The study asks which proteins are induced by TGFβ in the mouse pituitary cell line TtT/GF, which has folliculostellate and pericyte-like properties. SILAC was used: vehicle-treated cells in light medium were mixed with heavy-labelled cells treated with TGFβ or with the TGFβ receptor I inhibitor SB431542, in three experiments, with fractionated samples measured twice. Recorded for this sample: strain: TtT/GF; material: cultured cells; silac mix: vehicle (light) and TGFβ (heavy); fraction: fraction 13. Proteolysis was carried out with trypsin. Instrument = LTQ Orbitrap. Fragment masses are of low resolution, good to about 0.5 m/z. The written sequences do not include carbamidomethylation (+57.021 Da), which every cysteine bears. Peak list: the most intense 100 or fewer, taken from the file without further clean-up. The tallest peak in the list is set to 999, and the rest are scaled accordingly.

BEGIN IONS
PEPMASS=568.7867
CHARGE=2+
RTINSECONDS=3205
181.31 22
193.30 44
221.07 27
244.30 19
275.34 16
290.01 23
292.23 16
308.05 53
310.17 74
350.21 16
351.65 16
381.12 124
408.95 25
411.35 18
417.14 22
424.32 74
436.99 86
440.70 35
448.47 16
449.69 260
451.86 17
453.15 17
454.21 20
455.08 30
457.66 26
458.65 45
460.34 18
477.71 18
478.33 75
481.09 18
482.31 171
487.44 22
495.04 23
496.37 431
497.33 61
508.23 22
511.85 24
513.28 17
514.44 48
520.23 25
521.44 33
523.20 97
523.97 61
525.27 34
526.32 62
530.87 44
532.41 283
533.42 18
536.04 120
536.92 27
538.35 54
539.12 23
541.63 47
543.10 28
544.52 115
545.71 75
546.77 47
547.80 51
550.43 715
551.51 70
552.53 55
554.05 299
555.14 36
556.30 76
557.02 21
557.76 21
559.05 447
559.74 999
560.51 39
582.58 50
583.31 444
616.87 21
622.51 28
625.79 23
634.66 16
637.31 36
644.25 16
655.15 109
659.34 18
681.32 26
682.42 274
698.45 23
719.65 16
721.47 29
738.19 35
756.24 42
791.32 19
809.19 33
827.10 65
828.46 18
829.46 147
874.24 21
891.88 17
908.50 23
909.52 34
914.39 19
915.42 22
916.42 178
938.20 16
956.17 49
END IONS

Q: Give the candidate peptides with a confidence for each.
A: GYSFVTTAER(+6)
Reliability: very strong
Runners-up: -

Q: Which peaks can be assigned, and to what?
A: 221.07 b(2)+, 290.01 b(3)-H2O+, 308.05 b(3)+, 310.17 y(2)+, 381.12 y(3)+, 436.99 b(4)-H2O+, 449.69 y(8)-H2O++, 455.08 b(4)+, 482.31 y(4)+, 536.04 b(5)-H2O+, 536.92 b(5)-H2O+ isotope, 554.05 b(5)+, 555.14 b(5)+ isotope, 559.74 p-H2O++, 583.31 y(5)+, 637.31 b(6)-H2O+, 655.15 b(6)+, 682.42 y(6)+, 756.24 b(7)+, 829.46 y(7)+, 916.42 y(8)+

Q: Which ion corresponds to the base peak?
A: That peak, m/z 559.74, is p-H2O++: the whole peptide after loss of water.